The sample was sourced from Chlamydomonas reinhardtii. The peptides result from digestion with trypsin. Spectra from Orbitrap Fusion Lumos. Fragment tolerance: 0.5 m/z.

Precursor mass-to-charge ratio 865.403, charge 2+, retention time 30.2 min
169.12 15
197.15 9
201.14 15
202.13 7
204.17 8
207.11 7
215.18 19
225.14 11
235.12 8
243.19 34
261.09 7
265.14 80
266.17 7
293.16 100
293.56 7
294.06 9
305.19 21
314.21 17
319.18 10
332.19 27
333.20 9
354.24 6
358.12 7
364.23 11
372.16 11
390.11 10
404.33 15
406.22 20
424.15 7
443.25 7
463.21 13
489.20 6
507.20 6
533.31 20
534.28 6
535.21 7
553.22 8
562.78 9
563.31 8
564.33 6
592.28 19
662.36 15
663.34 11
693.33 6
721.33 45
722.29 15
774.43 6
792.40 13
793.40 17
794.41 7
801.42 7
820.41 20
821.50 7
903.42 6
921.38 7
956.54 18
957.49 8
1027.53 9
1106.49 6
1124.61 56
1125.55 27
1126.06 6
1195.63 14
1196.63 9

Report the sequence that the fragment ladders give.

The precursor m/z of 865.403 at charge 2+ translates to a neutral mass of 1728.791 Da.

Series: y; read from: C-terminus; start: water plus a proton (19.018):
y2 204.17: +185.15 = a gap that could be A + N, or G + K/Q
y3 305.19: +101.02 = T
y4 404.33: +99.14 = V
y5 533.31: +128.98 = E
y6 662.36: +129.05 = E
y7 793.40: +131.04 = M
y8 956.54: +163.14 = Y
y9 1027.53: +70.99 = A
y10 1124.61: +97.08 = P
y11 1195.63: +71.02 = A
Remainder from the last y ion to MH+: 534.17 = an unassigned stretch

b ladder, starting at 1.007 for a proton, read from the N-terminus:
b2 293.16: +292.15 = a gap that could be E + Y
b3 406.22: +113.06 = L/I
b4 535.21: +128.99 = E
b? 774.43: +239.22 = an unassigned stretch

Sequence with mass gaps: [gap 292.15]LEAPAYMEEVT[gap 185.15]. Read L as L or I.

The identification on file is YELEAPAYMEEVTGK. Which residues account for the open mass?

292.15 Da is YE, whose residues add up to 292.106.
185.15 Da is GK, whose residues add up to 185.116.
Total: 1728.792 Da calculated, 1728.791 Da from the precursor.

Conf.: secure, 99%
Interpreted peaks:
* 293.16 = b2
* 265.14 = a2
* 1124.61 = y10
* 1125.55 = y10+i
* 305.19 = y3
* 406.22 = b3
* 533.31 = y5
* 956.54 = y8
* 793.40 = y7
* 662.36 = y6
* 404.33 = y4
* 1195.63 = y11
* 562.78 = y10^2
* 1027.53 = y9
* 1196.63 = y11+i
* 957.49 = y8+i
* 204.17 = y2
* 794.41 = y7+i
* 535.21 = b4
* 507.20 = a4
* 534.28 = y5+i
* 774.43 = b7
* 1106.49 = y10-H2O